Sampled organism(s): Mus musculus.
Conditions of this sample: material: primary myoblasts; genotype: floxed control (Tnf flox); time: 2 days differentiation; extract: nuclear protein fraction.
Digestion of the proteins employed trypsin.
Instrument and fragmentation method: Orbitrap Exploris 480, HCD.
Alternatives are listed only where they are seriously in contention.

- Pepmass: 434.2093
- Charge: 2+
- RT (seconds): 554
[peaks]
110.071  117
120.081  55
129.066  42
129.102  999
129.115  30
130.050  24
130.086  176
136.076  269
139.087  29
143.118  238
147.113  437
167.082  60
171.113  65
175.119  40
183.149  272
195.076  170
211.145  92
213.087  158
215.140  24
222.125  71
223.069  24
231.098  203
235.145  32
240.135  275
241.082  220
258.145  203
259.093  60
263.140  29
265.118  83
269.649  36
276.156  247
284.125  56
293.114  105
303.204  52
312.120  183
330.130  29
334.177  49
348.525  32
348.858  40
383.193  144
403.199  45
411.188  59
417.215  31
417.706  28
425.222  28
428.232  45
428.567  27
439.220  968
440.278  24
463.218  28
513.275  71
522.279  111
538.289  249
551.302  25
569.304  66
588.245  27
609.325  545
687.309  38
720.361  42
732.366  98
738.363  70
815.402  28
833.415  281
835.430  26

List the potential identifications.
EEAVYEK (confidence 0.99)

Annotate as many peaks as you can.
129.102 -> y1-H2O, 130.086 -> y1-NH3, 136.076 -> Y immonium, 143.118 -> AV-CO internal, 147.113 -> y1, 171.113 -> AV internal, 231.098 -> a2, 235.145 -> VY-CO internal, 241.082 -> b2-H2O, 258.145 -> y2-H2O, 259.093 -> b2, 263.140 -> VY internal, 265.118 -> YE-CO internal, 269.649 -> y4++, 276.156 -> y2, 293.114 -> YE internal, 312.120 -> b3-H2O, 330.130 -> b3, 334.177 -> AVY internal, 411.188 -> b4-H2O, 439.220 -> y3, 463.218 -> EAVY internal, 538.289 -> y4, 609.325 -> y5, 720.361 -> y6-H2O, 738.363 -> y6

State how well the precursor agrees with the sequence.
A theoretical m/z of 434.2084 puts the error at +2.2 ppm.